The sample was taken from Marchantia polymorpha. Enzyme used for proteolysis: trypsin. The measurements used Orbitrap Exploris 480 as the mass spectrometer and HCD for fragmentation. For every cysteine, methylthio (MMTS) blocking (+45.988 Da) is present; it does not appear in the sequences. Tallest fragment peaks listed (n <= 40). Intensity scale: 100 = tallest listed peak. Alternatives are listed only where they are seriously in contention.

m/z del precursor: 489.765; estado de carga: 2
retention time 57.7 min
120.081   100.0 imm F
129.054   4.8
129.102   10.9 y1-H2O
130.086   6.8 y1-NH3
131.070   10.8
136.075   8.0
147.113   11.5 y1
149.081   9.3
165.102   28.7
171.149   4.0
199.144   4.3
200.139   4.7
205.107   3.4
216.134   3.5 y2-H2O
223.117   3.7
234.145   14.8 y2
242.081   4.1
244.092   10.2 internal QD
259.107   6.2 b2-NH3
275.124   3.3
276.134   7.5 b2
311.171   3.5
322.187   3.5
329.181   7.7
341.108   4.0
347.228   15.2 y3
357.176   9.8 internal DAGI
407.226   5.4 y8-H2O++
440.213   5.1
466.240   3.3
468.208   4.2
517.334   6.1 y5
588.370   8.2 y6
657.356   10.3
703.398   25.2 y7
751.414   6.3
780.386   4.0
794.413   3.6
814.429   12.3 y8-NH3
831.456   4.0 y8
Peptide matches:
  FQDAGILSK: firm
Calculated monoisotopic mass: 977.5182 Da
Share of listed intensity explained: 64%
Order taken from the database: G5-I6